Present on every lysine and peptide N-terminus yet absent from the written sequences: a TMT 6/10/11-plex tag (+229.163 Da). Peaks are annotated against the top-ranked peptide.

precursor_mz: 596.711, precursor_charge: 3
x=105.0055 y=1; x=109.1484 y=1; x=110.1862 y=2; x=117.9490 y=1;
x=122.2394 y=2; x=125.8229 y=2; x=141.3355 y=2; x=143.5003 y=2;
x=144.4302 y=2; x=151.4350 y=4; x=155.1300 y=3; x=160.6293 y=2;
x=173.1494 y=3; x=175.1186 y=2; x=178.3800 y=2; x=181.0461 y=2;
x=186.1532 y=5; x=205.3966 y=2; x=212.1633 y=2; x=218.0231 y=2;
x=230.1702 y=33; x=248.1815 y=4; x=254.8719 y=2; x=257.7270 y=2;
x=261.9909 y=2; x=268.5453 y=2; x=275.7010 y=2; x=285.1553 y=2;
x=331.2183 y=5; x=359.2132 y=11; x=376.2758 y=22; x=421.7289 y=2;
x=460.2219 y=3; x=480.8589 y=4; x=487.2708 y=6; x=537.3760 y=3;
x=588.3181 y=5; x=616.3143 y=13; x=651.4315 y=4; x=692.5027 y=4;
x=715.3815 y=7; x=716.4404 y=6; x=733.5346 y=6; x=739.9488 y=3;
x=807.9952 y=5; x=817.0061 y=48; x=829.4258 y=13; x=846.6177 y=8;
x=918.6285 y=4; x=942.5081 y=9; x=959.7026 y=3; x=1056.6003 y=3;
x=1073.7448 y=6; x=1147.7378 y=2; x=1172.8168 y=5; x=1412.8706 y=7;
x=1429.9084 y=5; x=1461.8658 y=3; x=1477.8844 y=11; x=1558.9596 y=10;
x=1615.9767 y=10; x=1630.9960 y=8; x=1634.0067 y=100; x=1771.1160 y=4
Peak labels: 230.1702 tag ion, 331.2183 a1, 359.2132 b1, 376.2758 y1, 487.2708 b2, 537.3760 y5^2, 588.3181 a3, 616.3143 b3, 651.4315 y7^2, 715.3815 b4, 733.5346 y2, 829.4258 b5, 846.6177 y3, 942.5081 b6, 959.7026 y4, 1073.7448 y5, 1172.8168 y6, 1429.9084 y8
Peptide call: EQEVNILKK
How sure: 99%
Modified residues: only the fixed ones | Calculated monoisotopic mass: 1787.1125 Da | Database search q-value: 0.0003 | Source protein: Myosin-9 (MYH9, Q258K2) | Position in protein: 1166-1174 | Taxon: Canis lupus | Observed mass: 1787.111 Da | Order not fixed by the main ion series: none

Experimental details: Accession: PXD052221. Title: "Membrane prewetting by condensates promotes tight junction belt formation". Sample species: Canis lupus familiaris. Sample conditions: strain: MDCK-II. The sample was digested using trypsin. Spectra from Orbitrap Fusion Lumos.